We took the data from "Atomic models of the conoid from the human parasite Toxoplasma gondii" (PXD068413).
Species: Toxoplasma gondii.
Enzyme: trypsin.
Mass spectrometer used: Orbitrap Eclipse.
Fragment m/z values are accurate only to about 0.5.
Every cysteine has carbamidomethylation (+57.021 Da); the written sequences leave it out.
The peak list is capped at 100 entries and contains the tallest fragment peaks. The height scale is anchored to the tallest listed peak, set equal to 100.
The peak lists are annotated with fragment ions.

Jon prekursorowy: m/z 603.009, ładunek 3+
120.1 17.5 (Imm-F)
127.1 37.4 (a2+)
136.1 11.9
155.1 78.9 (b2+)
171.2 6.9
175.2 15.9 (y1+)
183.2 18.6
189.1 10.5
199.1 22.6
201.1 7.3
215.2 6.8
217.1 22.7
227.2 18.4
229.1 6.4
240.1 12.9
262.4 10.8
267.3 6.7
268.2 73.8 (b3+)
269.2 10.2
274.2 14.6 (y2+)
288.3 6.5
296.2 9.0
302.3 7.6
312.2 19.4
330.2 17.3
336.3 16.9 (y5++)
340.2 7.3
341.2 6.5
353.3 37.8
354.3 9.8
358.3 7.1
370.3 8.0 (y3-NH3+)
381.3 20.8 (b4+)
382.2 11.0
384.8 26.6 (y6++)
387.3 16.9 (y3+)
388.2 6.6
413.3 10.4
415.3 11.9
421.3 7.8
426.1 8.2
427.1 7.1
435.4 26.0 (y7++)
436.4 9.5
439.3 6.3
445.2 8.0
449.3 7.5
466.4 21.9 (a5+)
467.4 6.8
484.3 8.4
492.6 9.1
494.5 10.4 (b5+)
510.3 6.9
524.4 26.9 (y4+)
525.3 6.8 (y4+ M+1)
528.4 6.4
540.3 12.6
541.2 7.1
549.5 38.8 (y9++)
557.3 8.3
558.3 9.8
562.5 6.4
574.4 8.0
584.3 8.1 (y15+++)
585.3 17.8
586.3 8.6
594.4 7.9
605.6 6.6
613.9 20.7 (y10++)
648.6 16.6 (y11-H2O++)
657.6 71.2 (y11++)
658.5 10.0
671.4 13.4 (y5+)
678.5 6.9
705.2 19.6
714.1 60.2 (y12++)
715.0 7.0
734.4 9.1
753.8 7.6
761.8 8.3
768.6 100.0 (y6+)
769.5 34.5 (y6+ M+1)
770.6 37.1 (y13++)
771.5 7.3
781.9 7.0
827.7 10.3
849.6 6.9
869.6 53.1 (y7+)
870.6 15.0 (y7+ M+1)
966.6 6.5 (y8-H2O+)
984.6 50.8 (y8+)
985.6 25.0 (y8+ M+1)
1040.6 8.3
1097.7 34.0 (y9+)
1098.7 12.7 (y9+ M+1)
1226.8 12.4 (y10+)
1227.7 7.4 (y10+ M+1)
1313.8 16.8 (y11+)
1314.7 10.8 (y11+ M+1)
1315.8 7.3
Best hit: GPLLLSELDTPFHLVR (confidence 99%)
PTMs: none
Calculated mass: 1806.0040 Da
Bond coverage: 15 of 15
From protein: Uncharacterized protein (TGME49_247050, S8EV82)
Position in protein: 250-265
Organism: Toxoplasma gondii
Observed mass: 1806.005 Da
Order not fixed by the main ion series: none